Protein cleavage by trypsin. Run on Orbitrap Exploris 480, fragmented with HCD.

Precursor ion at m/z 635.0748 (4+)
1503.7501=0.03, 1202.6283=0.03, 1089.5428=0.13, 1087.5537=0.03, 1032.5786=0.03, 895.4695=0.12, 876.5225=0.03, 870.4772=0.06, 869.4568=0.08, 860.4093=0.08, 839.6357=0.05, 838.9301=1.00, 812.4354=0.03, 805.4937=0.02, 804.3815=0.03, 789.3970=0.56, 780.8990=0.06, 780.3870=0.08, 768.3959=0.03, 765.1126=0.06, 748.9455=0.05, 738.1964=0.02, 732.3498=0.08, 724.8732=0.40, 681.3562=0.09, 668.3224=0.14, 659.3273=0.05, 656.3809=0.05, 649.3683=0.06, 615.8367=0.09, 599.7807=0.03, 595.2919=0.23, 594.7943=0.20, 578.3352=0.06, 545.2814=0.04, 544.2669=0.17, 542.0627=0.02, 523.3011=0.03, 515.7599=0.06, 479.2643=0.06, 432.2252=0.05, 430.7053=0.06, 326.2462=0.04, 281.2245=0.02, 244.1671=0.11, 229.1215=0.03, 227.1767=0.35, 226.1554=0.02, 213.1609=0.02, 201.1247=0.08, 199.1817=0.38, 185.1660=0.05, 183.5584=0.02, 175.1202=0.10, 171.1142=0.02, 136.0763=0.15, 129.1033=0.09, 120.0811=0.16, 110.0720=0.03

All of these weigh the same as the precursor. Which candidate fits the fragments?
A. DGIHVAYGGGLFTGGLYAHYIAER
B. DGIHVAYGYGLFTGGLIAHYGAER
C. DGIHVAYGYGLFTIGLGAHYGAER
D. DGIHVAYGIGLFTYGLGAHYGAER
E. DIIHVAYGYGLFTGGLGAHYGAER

Choice E (DIIHVAYGYGLFTGGLGAHYGAER). b and y ions matched in the spectrum: 1 for A, 4 for B, 7 for C, 7 for D and 20 for E.

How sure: high
Identified fragments: H immonium 110.0720, F immonium 120.0811, Y immonium 136.0763, VA internal 171.1142, y1 175.1202, II-CO internal 199.1817, a2 201.1247, II internal 227.1767, b2 229.1215, y8++ 430.7053, y4 432.2252, b4 479.2643, y10++ 515.7599, y11++ 544.2669, b10++ 545.2814, b5 578.3352, y12++ 594.7943, y5 595.2919, b6 649.3683, y13-H2O++ 659.3273, y13++ 668.3224, y14++ 724.8732, y6 732.3498, b7 812.4354, y8 860.4093, b8 869.4568, y11 1087.5537, b10 1089.5428, b11 1202.6283